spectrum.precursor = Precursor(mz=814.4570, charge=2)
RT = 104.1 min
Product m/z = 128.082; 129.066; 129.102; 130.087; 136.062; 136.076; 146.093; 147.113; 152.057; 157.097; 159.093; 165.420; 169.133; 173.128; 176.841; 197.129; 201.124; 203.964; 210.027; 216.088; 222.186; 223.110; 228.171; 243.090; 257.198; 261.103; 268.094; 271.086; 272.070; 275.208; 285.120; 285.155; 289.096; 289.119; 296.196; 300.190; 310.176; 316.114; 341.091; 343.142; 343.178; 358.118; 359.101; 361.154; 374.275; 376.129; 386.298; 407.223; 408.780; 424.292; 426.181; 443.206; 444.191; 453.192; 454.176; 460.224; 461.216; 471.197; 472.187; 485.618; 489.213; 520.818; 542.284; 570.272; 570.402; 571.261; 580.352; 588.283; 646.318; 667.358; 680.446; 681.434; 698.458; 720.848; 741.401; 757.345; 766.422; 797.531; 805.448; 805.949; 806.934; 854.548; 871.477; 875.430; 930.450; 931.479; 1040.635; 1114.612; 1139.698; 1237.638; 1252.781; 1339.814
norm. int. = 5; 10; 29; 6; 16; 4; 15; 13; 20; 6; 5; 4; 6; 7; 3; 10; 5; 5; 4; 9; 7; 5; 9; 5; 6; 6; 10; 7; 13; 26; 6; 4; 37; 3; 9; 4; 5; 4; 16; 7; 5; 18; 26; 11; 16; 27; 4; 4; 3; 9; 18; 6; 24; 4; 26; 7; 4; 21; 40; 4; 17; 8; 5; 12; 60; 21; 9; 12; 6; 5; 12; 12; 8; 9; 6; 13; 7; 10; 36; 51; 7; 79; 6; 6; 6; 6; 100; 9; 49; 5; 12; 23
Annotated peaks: 147.11 = y1 +K, 275.21 = y2 +K, 374.28 = y3 +V, 570.40 = y5 +PV, 698.46 = y6 +Q, 797.53 = y7 +V, 854.55 = y8 +G, 1040.64 = y9 +W, 520.82 = y9²⁺, 1139.70 = y10 +V, 1252.78 = y11 +I, 1339.81 = y12 +S, 289.10 = b2 +QC[Carbamidomethyl], 376.13 = b3 +S, 489.21 = b4 +I, 588.28 = b5 +V, 930.45 = b8 +WGV, 741.40 = b13²⁺, 129.10 = y1-H2O, 130.09 = y1-NH3, 257.20 = y2-H2O, 681.43 = y6-NH3, 271.09 = b2-H2O, 272.07 = b2-NH3, 358.12 = b3-H2O, 359.10 = b3-NH3, 472.19 = b4-NH3, 570.27 = b5-H2O, 571.26 = b5-NH3, 261.10 = a2, 461.22 = a4, 805.45 = p-H2O²⁺, 805.95 = p-NH3²⁺, 157.10 = internal GV, 169.13 = internal PV-CO, 173.13 = internal SI-CO, 197.13 = internal PV, 201.12 = internal SI, 228.17 = internal VK, 285.16 = internal GVQ, 296.20 = internal PVV, 300.19 = internal SIV, 343.14 = internal C[Carbamidomethyl]SI-H2O, 343.18 = internal VWG, 361.15 = internal C[Carbamidomethyl]SI, 424.29 = internal PVVK, 460.22 = internal C[Carbamidomethyl]SIV, 159.09 = imm. W
Peptide matches:
  QC[Carbamidomethyl]SIVWGVQPVVKK - 0.99
Modifications: carbamidomethylation on C2; Monoisotopic mass: 1626.8916 Da; Mass error: +4.8 ppm; Backbone bonds with an ion: 11 of 13; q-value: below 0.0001; From protein: Pyruvate kinase (pyk, Q99TG5); Position in protein: 409-422; Taxon: Staphylococcus aureus

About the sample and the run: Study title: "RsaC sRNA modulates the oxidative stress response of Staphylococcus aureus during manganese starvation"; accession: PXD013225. The sample derives from Staphylococcus aureus. Sample conditions: material: cytoplasmic proteins; method: label-free nanoLC-MS/MS. Digestion: trypsin.